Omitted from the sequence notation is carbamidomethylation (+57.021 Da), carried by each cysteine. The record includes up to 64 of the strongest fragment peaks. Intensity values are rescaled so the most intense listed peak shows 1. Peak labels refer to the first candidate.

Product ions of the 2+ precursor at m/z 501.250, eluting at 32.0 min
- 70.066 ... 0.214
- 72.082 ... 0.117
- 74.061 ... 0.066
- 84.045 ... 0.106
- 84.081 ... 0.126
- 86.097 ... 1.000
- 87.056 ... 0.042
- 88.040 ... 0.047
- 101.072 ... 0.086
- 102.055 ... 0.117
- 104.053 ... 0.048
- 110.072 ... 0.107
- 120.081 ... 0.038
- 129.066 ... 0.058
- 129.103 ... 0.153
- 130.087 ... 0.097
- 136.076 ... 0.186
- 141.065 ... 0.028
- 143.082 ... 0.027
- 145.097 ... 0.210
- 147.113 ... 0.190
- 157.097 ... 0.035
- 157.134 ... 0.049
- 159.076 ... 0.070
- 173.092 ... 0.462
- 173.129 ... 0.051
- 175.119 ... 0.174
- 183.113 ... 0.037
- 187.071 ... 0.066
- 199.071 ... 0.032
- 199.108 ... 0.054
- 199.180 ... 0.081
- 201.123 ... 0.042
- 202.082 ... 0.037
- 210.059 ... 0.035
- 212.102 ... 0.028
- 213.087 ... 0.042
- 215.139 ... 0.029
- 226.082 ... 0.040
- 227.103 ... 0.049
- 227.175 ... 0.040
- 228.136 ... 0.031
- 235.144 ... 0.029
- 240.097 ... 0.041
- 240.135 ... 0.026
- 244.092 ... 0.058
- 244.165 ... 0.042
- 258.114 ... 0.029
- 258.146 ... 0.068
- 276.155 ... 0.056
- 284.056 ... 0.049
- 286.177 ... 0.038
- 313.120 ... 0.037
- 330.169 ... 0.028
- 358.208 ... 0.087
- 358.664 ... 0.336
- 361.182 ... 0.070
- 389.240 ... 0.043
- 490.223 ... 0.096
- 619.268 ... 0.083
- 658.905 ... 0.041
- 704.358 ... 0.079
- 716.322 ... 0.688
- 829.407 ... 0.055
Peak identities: [(175.119, "y1 +R"), (361.182, "y3 +GE"), (490.223, "y4 +E"), (619.268, "y5 +E"), (716.322, "y6 +P"), (358.664, "y6²⁺"), (829.407, "y7 +I"), (173.092, "b2 +TA"), (286.177, "b3 +I"), (74.061, "a1"), (145.097, "a2"), (159.076, "int(EG-CO)"), (187.071, "int(EG)"), (199.108, "int(PE-CO)"), (227.103, "int(PE)"), (70.066, "imm P"), (84.045, "imm E-H2O"), (86.097, "imm L/I"), (102.055, "imm E")]
Top hit: TAIPEEGER
Confidence: firm, 99%
Chemical formula: C41H68N12O17
Monoisotopic mass: 1000.4825 Da
Backbone bonds with an ion: 6 of 8
Protein match: Calponin homology domain-containing protein (chdp-1, P91027)
Protein's organism: Caenorhabditis elegans
Neutral mass: 1000.485 Da

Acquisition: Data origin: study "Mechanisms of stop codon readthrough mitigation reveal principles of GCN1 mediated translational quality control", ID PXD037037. Organisms in this study: Caenorhabditis elegans and Homo sapiens. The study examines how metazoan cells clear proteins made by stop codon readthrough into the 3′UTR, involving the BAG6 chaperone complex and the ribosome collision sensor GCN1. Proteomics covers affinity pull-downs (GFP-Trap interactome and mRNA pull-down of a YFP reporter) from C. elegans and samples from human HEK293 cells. Digestion enzyme: trypsin. Note that the data were acquired on Q Exactive HF with HCD fragmentation.